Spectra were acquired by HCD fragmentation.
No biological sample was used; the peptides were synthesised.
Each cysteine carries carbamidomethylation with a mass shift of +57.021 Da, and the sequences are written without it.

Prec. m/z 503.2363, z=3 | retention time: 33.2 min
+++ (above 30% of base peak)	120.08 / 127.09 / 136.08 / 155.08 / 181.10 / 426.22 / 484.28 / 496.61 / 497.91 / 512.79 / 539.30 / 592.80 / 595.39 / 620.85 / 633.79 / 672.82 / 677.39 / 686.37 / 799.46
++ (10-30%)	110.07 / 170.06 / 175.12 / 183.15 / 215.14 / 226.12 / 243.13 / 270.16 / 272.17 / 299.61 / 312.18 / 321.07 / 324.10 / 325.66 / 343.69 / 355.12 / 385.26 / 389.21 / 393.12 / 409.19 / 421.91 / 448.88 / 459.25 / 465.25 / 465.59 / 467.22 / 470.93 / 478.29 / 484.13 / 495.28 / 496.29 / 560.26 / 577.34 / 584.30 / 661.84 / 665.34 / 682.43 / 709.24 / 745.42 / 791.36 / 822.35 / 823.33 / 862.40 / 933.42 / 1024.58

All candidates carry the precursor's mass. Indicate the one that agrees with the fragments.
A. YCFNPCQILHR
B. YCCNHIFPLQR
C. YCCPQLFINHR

Candidate C. Looking at matched b and y ions, we get 5 for A, 7 for B and 15 for C.

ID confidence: very high, 99%
Peak identities: y9²⁺ (592.80); Y immonium (136.08); y5 (686.37); y8²⁺ (512.79); y4 (539.30); F immonium (120.08); y10²⁺ (672.82); y3 (426.22); y6 (799.46); b2 (324.10); b3 (484.13); b5 (709.24); y5²⁺ (343.69); y1 (175.12); y10³⁺ (448.88); y8 (1024.58); internal PQ (226.12); y3-NH3 (409.19); y2 (312.18); internal CC (321.07); H immonium (110.07); y4²⁺ (270.16)